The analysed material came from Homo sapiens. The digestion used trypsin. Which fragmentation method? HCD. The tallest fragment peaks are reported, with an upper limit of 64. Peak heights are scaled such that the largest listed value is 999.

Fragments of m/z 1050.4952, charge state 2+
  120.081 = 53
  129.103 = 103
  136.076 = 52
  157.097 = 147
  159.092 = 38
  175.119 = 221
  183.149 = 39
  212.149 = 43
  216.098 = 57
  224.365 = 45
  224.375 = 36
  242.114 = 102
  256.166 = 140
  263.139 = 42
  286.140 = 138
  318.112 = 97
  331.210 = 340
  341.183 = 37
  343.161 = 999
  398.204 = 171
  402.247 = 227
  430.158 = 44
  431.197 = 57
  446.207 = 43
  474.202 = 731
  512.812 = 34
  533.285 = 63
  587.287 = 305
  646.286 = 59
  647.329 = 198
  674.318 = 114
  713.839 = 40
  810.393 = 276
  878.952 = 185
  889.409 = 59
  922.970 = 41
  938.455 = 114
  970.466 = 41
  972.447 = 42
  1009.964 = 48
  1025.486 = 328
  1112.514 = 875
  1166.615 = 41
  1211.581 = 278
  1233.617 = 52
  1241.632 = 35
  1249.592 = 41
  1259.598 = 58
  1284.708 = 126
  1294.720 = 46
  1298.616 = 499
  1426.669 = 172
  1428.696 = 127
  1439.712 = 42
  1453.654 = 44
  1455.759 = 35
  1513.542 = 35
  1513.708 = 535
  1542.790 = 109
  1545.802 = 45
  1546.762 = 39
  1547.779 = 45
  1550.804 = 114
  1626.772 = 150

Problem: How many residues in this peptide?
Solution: It has 19 residues.

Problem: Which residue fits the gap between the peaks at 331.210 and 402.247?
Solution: A residue mass of 71.037, that of alanine (A), matches the observed gap of 71.037.

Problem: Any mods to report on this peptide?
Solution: Yes. Reportable: carbamylation on the N-terminus.

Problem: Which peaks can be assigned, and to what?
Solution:
175.119 y1 +R
331.210 y3 +GV
402.247 y4 +A
533.285 y5 +M
647.329 y6 +N
810.393 y7 +Y
938.455 y8 +Q
1025.486 y9 +S
1112.514 y10 +S
1211.581 y11 +V
1298.616 y12 +S
1426.669 y13 +Q
713.839 y13^2
1513.708 y14 +S
972.447 y18^2
157.097 b1 +[+43.0058]-L
286.140 b2 +E
343.161 b3 +G
474.202 b4 +M
587.287 b5 +L
674.318 b6 +S
889.409 b8 +QS
1453.654 b13
970.466 b9-H2O
129.103 a1
446.207 a4
216.098 SQ internal
318.112 EGM internal
431.197 EGML internal
136.076 imm Y

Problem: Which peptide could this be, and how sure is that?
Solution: [+43.0058]-LEGMLSQSVSSQYNMAGVR
ID confidence: secure